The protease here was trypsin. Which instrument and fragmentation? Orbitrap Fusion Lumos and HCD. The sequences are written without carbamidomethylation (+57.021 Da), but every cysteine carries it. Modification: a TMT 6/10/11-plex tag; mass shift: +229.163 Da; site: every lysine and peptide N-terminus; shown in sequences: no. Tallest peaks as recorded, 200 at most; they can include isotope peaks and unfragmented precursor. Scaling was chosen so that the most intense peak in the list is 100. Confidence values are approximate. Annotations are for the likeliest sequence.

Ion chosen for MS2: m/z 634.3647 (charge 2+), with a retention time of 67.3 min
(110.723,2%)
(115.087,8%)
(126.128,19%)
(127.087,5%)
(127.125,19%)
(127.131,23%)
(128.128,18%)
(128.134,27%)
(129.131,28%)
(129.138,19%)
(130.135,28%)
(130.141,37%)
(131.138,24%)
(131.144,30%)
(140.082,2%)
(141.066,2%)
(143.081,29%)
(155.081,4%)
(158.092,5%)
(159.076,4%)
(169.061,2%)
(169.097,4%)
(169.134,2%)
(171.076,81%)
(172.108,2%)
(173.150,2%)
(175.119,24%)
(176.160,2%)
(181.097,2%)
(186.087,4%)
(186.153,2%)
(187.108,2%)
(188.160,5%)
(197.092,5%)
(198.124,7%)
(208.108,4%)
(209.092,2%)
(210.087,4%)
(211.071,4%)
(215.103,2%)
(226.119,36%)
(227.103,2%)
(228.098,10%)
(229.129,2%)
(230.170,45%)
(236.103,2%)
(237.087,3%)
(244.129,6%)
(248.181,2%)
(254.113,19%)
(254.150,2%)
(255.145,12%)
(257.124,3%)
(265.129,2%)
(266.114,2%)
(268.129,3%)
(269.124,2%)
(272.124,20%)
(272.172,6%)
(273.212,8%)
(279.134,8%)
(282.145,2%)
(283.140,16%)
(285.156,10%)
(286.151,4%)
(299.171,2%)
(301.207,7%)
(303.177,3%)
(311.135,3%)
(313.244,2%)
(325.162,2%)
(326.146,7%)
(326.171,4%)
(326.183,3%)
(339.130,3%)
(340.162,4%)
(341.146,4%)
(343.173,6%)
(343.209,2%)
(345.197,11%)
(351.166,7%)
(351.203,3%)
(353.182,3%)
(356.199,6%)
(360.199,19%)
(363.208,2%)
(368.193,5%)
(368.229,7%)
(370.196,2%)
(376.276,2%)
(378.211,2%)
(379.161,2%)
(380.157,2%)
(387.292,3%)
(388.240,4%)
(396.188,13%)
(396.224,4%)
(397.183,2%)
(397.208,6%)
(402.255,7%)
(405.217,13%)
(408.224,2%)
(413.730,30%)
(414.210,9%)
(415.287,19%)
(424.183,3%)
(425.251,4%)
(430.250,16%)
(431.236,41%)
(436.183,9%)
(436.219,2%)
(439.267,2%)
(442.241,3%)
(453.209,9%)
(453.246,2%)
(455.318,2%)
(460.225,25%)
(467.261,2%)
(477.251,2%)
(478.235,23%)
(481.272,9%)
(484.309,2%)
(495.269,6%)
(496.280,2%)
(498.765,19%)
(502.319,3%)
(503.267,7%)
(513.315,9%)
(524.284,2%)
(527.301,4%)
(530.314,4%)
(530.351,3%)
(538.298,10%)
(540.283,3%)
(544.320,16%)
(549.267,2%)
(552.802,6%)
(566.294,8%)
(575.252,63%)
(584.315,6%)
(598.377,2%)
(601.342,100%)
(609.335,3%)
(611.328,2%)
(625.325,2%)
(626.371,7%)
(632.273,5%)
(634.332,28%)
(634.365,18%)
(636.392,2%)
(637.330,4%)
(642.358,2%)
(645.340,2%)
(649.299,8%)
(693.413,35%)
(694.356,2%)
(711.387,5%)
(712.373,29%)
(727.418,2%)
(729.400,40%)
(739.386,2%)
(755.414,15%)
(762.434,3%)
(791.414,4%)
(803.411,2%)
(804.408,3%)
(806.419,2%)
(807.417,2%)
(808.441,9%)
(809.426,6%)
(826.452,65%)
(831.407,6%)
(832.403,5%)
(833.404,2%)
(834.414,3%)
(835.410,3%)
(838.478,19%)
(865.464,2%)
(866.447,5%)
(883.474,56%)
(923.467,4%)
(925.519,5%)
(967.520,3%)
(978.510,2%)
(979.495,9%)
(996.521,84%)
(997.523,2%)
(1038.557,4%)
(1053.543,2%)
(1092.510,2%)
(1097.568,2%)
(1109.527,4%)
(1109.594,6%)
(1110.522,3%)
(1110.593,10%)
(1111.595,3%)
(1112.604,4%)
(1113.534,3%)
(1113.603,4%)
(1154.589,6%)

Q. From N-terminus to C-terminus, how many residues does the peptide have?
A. 10 residues in total.

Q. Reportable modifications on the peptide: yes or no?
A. No reportable modification.

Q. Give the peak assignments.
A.
175.12	y1 +R
272.17	y2 +P
343.21	y3 +A
513.32	y5 +AV
642.36	y6 +E
838.48	y8 +PV
967.52	y9 +E
301.21	b1 +A
430.25	b2 +E
527.30	b3 +P
626.37	b4 +V
755.41	b5 +E
826.45	b6 +A
925.52	b7 +V
158.09	y1-NH3
255.15	y2-NH3
326.18	y3-NH3
425.25	y4-NH3
625.33	y6-NH3
808.44	b6-H2O
273.21	a1
402.26	a2
598.38	a4
727.42	a5
634.37	precursor++
230.17	whole tag
126.13	tag reporter
127.13	tag reporter
127.13	tag reporter
128.13	tag reporter
128.13	tag reporter
129.13	tag reporter
129.14	tag reporter
130.14	tag reporter
130.14	tag reporter
131.14	tag reporter
131.14	tag reporter

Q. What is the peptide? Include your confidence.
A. AEPVEAVAPR (confidence 0.99)

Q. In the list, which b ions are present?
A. b1, b2, b3, b4, b5, b6 and b7.

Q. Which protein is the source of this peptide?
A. Poly [ADP-ribose] polymerase (PARP1, A0A0B8RZA8), residues 491 to 500.

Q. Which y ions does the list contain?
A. y1, y2, y3, y5, y6, y8 and y9.

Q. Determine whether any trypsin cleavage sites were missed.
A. None present.